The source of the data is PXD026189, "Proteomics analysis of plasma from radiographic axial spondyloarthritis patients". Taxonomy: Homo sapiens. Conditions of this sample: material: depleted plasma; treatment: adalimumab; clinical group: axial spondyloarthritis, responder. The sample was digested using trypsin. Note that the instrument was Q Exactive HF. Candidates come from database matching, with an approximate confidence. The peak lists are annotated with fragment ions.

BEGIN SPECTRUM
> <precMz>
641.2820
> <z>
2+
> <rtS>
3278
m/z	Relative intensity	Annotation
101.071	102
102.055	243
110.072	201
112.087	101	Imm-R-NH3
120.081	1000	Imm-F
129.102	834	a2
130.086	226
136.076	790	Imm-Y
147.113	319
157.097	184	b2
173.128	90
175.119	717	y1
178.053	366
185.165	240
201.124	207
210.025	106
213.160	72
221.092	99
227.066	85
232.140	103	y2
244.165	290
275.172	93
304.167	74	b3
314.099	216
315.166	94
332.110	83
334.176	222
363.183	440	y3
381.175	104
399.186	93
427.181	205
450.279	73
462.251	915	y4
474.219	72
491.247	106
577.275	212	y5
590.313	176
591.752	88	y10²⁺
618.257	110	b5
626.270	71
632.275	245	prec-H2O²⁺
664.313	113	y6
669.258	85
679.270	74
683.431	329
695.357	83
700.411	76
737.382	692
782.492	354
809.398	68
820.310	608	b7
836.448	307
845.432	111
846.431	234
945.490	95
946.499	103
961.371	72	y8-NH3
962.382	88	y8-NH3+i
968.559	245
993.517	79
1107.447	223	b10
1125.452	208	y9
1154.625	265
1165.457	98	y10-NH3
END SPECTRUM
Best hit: VGFYESDVMGR and a sodium ion in place of a proton (+21.982 Da), position not fixed by the fragments (90%)
Protein's organism: Homo sapiens